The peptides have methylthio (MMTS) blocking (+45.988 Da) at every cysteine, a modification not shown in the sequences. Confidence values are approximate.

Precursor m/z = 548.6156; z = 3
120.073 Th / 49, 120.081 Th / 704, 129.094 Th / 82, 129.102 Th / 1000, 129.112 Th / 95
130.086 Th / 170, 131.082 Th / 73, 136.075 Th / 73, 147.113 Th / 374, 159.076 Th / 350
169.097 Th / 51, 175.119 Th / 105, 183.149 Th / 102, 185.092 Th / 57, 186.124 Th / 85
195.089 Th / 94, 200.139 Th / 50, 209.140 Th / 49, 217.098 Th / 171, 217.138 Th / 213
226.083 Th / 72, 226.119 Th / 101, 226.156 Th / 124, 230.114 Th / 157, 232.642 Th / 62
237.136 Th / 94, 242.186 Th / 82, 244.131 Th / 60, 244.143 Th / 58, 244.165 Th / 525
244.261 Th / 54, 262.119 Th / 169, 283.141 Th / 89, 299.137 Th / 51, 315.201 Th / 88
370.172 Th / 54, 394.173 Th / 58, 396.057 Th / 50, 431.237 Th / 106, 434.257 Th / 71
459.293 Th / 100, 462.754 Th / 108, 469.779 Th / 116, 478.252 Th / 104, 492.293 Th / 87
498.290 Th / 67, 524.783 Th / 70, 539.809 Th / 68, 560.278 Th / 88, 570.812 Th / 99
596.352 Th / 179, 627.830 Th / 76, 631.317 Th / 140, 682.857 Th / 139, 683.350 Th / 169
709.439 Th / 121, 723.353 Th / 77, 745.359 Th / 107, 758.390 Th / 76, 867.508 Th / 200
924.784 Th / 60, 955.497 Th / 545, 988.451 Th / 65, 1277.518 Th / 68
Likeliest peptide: FNQNGKPLNAEQQR [secure]
Modified residues: none
Theoretical neutral mass: 1642.8176 Da
Precursor error: +4.5 ppm
Matched intensity: 28%
Bond coverage: 9 of 13
Peak annotations:
imm(F) 120.081
y8 955.497
b2 262.119
y12-NH3++ 683.350
y5 631.317
y12-H2O++ 682.857
y6 745.359
y3 431.237
y1 175.119
y8++ 478.252
y10++ 570.812
y4 560.278
y11++ 627.830

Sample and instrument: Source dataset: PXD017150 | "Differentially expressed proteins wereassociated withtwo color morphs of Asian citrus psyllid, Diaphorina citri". The sample derives from Diaphorina citri. Digestion: trypsin. Spectra from Q Exactive.